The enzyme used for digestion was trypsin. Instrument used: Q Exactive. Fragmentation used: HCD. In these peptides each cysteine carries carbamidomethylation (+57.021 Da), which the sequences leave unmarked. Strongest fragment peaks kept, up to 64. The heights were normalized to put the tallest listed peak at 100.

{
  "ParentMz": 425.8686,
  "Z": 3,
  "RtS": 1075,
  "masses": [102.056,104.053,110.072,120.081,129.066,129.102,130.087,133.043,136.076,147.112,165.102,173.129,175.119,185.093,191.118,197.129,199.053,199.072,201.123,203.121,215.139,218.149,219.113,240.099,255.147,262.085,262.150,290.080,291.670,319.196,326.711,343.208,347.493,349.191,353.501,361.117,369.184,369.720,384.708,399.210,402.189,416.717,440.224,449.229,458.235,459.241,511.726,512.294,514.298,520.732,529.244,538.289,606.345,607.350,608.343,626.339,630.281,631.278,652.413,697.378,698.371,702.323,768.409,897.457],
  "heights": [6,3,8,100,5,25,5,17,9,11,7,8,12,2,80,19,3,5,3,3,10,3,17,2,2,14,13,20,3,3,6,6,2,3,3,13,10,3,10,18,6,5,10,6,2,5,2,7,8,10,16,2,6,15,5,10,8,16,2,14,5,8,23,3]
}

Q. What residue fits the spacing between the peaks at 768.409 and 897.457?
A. The two peaks differ by 129.048; this matches glutamate (E), residue mass 129.043.

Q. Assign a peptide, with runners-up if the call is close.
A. AFCEAANLHSR
Reliability: 0.99

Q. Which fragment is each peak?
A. 102.06 is E immonium, 110.07 is H immonium, 120.08 is F immonium, 133.04 is C(cam) immonium, 175.12 is y1, 191.12 is a2, 219.11 is b2, 262.09 is int CE-CO, 262.15 is y2, 290.08 is int CE, 349.19 is y6²⁺, 361.12 is int CEA, 384.71 is y7²⁺, 399.21 is y3, 402.19 is y10³⁺, 440.22 is y8-H2O²⁺, 449.23 is y8²⁺, 512.29 is y4, 520.73 is y9-NH3²⁺, 529.24 is y9²⁺, 626.34 is y5, 697.38 is y6, 768.41 is y7, 897.46 is y8